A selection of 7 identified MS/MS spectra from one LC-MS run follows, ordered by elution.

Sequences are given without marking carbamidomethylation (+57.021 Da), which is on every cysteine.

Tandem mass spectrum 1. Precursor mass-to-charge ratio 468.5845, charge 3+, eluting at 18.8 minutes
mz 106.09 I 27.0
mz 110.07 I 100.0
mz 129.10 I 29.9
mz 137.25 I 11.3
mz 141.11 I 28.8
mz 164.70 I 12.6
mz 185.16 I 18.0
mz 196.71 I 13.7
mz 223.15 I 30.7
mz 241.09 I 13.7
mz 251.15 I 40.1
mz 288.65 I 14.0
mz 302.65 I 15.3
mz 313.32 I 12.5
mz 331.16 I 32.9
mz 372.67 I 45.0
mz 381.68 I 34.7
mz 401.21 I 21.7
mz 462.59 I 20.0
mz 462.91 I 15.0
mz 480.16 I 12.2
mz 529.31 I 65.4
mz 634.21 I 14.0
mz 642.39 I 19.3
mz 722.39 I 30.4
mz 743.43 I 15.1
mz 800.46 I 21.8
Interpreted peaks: 529.31 = y4, 642.39 = y5, 743.43 = y6, 800.46 = y7, 251.15 = b2, 302.65 = b5++, 331.16 = b6++, 381.68 = b7++, 129.10 = y1-H2O, 372.67 = b7-H2O++, 223.15 = a2, 462.91 = precursor-NH3+++, 110.07 = imm H
Sequences that fit:
1. HLTDHGTLPERK, fairly confident, 90%
Molecular formula: C60H98N20O19 | Matched intensity: 65% | Protein's organism: Bacillus atrophaeus | Precursor neutral mass: 1402.732 Da

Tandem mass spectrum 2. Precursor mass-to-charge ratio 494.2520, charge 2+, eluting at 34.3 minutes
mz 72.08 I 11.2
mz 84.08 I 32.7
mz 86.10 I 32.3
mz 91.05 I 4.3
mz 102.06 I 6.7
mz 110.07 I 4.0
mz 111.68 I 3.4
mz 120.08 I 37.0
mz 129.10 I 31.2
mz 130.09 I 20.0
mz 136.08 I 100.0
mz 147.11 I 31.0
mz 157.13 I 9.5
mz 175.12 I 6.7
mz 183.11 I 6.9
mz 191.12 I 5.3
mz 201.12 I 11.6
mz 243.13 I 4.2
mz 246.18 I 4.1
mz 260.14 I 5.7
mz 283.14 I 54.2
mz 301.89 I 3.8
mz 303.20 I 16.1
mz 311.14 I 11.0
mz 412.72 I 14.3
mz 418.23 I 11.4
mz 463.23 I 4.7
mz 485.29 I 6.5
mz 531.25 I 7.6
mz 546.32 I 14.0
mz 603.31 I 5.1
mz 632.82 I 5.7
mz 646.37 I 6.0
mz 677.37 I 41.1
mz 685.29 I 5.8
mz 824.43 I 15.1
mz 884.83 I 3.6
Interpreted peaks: 147.11 = y1, 246.18 = y2, 303.20 = y3, 418.23 = y4, 546.32 = y5, 677.37 = y6, 824.43 = y7, 412.72 = y7++, 311.14 = b2, 685.29 = b5, 129.10 = y1-H2O, 130.09 = y1-NH3, 283.14 = a2, 260.14 = int MK, 72.08 = imm V, 84.08 = imm K-NH3, 120.08 = imm F, 136.08 = imm Y
Sequences that fit:
1. YFMKDGVK, confident, 99%
Molecular formula: C46H70N10O12S | Matched intensity: 77% | Protein's organism: Bacillus atrophaeus | Precursor neutral mass: 986.489 Da

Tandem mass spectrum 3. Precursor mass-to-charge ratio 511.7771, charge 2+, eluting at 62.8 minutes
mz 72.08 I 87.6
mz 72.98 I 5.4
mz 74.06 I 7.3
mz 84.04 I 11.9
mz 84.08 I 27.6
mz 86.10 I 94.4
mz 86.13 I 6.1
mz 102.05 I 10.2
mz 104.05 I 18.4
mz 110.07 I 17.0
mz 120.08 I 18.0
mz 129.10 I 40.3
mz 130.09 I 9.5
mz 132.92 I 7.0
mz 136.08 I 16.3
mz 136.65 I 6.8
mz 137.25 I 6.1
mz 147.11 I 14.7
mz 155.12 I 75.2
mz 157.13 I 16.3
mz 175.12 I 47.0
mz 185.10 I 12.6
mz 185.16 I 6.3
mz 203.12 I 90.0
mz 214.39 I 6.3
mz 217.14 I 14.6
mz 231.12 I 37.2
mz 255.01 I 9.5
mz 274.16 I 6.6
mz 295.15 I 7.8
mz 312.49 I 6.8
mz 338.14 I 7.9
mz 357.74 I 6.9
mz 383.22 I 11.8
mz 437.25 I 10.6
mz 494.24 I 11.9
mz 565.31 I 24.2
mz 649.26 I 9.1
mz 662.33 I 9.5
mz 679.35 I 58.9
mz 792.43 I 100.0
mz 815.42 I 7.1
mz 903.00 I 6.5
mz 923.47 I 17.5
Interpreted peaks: 175.12 = y1, 437.25 = y3, 565.31 = y4, 679.35 = y5, 792.43 = y6, 923.47 = y7, 231.12 = b2, 662.33 = y5-NH3, 203.12 = a2, 72.08 = imm V, 84.04 = imm Q-NH3, 86.10 = imm L/I, 104.05 = imm M, 136.08 = imm Y
Sequences that fit:
1. VMLNQYVR, confident, 99%
Molecular formula: C45H75N13O12S | Matched intensity: 61% | Protein's organism: Bacillus atrophaeus | Precursor neutral mass: 1021.540 Da

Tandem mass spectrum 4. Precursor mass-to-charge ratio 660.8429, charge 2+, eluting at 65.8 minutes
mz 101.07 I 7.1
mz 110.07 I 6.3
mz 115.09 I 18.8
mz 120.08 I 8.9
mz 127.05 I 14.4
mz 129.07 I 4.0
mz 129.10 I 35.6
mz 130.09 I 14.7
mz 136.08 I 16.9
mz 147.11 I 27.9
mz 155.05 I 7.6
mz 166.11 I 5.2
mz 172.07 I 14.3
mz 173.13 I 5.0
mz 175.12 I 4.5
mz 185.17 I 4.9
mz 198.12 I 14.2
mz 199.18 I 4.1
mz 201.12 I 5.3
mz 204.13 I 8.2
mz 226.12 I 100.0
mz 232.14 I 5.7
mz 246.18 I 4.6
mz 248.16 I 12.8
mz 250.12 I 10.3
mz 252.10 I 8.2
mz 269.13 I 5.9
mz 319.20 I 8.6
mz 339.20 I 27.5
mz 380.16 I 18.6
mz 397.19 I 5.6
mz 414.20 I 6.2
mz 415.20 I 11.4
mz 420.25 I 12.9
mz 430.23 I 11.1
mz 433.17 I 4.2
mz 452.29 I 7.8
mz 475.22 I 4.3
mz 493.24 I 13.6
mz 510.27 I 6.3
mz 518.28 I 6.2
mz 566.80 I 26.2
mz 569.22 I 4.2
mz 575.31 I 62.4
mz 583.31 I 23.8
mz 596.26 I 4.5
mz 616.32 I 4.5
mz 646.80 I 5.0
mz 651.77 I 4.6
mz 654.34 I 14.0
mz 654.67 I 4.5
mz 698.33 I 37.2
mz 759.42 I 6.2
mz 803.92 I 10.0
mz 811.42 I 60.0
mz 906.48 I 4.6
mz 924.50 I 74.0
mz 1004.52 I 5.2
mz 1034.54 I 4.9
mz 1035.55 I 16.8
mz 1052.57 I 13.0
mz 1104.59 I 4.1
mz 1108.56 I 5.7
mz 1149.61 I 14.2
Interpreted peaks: 147.11 = y1, 248.16 = y2, 319.20 = y3, 420.25 = y4, 583.31 = y5, 698.33 = y6, 811.42 = y7, 924.50 = y8, 1052.57 = y9, 1149.61 = y10, 575.31 = y10++, 172.07 = b2, 269.13 = b3, 397.19 = b4, 510.27 = b5, 129.10 = y1-H2O, 130.09 = y1-NH3, 906.48 = y8-H2O, 1034.54 = y9-H2O, 1035.55 = y9-NH3, 566.80 = y10-NH3++, 155.05 = b2-NH3, 252.10 = b3-NH3, 380.16 = b4-NH3, 493.24 = b5-NH3, 198.12 = int PQ-CO, 226.12 = int PQ, 339.20 = int PQL, 452.29 = int PQLI, 101.07 = imm Q, 136.08 = imm Y
Sequences that fit:
1. GNPQLIDYTATK, confident, 99%
Molecular formula: C58H93N15O20 | Matched intensity: 76% | Protein's organism: Bacillus atrophaeus | Precursor neutral mass: 1319.671 Da

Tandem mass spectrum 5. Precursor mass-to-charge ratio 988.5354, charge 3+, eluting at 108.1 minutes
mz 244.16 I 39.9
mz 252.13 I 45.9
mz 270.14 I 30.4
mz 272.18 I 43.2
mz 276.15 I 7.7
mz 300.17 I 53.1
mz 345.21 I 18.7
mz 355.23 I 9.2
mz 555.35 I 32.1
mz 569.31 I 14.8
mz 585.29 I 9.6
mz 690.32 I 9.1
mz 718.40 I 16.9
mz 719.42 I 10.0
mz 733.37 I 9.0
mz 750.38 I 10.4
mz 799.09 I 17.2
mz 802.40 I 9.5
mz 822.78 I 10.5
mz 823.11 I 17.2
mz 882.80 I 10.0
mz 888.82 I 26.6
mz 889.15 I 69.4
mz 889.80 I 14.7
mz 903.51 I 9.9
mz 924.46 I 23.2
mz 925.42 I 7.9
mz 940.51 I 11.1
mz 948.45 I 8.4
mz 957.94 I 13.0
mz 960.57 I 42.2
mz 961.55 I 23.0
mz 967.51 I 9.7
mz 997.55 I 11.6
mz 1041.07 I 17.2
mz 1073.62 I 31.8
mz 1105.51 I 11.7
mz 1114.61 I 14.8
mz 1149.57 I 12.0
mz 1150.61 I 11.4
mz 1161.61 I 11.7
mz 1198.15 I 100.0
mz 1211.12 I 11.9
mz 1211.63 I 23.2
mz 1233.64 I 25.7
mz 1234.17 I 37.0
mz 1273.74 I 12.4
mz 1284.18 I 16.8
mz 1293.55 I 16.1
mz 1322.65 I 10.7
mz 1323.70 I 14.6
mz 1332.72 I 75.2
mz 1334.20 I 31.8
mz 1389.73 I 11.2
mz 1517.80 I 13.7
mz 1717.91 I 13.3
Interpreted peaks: 244.16 = y2, 345.21 = y3, 555.35 = y5, 718.40 = y6, 960.57 = y9, 1073.62 = y10, 1273.74 = y12, 1517.80 = y14, 940.51 = y17++, 1198.15 = y22++, 1284.18 = y24++, 1332.72 = y25++, 888.82 = y25+++, 300.17 = b2, 569.31 = b5, 1323.70 = y25-H2O++, 1114.61 = b21-H2O++, 272.18 = a2, 252.13 = int PTA-H2O, 270.14 = int PTA, 889.15 = y25+++ M+1
Sequences that fit:
1. LWPTAPAFSLYAKEDTVIGGKYPITPK, fairly confident, 90%
Molecular formula: C142H215N31O38 | Matched intensity: 59% | Protein's organism: Bacillus atrophaeus | Precursor neutral mass: 2962.584 Da

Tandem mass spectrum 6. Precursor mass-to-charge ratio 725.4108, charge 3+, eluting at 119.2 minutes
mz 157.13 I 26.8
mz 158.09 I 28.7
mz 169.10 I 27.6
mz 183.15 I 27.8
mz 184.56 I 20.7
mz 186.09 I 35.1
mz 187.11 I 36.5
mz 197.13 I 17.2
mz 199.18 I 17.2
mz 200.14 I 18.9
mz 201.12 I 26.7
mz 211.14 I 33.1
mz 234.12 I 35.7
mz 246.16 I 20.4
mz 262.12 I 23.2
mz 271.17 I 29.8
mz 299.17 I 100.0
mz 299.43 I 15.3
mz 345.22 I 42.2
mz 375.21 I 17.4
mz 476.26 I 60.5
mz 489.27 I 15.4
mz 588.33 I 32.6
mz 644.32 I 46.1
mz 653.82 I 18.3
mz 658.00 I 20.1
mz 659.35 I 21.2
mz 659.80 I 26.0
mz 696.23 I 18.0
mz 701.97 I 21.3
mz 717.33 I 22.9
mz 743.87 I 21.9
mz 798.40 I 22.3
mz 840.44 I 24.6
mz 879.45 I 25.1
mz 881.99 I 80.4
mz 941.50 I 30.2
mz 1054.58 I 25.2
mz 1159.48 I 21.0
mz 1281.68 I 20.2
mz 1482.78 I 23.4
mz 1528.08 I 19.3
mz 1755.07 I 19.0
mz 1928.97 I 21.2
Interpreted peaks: 840.44 = y7, 941.50 = y8, 1054.58 = y9, 881.99 = y16++, 186.09 = b2, 299.17 = b3, 158.09 = a2, 271.17 = a3
Sequences that fit:
1. NALIPAIAENLLTHSLDQIK, fairly confident, 90%
Molecular formula: C97H164N26O30 | Matched intensity: 28% | Protein's organism: Bacillus atrophaeus | Precursor neutral mass: 2173.211 Da

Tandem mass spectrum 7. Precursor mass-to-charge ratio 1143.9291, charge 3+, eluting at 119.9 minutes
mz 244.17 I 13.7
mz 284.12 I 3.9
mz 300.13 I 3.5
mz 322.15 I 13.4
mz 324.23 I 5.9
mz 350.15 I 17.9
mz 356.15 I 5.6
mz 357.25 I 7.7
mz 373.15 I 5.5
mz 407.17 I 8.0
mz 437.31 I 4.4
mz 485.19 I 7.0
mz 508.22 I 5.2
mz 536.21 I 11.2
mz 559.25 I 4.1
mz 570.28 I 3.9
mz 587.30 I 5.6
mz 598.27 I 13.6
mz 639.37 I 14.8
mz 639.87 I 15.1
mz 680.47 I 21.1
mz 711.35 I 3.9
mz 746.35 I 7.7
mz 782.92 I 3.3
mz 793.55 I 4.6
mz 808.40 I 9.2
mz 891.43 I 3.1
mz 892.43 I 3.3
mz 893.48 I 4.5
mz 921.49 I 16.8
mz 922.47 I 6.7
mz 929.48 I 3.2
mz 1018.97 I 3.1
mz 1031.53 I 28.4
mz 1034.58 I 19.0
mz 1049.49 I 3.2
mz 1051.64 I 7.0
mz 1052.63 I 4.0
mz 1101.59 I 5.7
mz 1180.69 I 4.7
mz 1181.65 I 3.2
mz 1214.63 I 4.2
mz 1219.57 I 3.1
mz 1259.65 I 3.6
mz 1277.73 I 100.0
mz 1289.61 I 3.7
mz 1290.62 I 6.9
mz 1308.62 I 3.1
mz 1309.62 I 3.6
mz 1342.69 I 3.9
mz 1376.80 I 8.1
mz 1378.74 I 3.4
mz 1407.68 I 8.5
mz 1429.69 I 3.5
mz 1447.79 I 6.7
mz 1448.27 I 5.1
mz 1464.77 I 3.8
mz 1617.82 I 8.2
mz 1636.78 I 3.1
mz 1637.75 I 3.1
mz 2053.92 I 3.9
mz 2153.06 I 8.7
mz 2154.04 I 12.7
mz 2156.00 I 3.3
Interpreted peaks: 244.17 = y2, 357.25 = y3, 680.47 = y6, 793.55 = y7, 1051.64 = y9, 1180.69 = y10, 1277.73 = y11, 639.37 = y11++, 1376.80 = y12, 1447.79 = y26++, 350.15 = b2, 407.17 = b3, 536.21 = b4, 746.35 = b6, 1636.78 = b13, 322.15 = a2, 508.22 = a4, 284.12 = int GEP, 324.23 = int IPI, 356.15 = int PEE, 373.15 = int WGE, 437.31 = int IPII, 485.19 = int PEEE, 598.27 = int PEEEL, 639.87 = y11++ M+1
Sequences that fit:
1. YWGEPIPIIHWEDGTSTAVPEEELPLILPK, fairly confident, 90%
Molecular formula: C162H241N35O47 | Matched intensity: 57% | Protein's organism: Bacillus atrophaeus | Precursor neutral mass: 3428.765 Da

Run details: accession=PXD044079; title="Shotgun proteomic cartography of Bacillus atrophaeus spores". Species sampled: Bacillus atrophaeus ATCC 9372. Experimental condition: strain: ATCC 9372; material: spores; extract: SDS-PAGE single band, trypsin digest. Proteolysis: trypsin. These spectra were measured on Q Exactive HF.